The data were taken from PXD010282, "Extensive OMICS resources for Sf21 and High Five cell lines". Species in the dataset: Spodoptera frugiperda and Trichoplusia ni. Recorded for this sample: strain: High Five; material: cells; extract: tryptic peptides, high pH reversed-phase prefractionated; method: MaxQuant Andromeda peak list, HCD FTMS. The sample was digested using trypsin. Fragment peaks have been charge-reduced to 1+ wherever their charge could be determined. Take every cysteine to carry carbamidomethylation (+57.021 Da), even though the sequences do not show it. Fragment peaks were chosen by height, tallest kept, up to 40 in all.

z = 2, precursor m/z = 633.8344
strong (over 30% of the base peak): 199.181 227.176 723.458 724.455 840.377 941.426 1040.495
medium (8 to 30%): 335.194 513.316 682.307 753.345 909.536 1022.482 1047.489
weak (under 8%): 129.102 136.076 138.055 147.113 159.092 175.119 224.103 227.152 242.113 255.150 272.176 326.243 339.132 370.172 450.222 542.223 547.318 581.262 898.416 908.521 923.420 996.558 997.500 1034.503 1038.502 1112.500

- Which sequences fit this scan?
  {"LIVTSATMDSTK": "99%"}

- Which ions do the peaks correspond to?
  {"147.113": "y1", "335.194": "y3", "450.222": "y4", "581.262": "y5", "682.307": "y6", "753.345": "y7", "840.377": "y8", "941.426": "y9", "1040.495": "y10", "227.176": "b2", "326.243": "b3", "129.102": "y1-H2O", "923.420": "y9-H2O", "1022.482": "y10-H2O", "199.181": "a2"}

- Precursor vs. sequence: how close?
  A theoretical m/z of 633.8341 puts the error at +0.4 ppm.

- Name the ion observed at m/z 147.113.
  The m/z 147.113 peak is y1, meaning the last residue (K), charge 1+.

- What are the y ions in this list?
  y1, y3, y4, y5, y6, y7, y8, y9 and y10.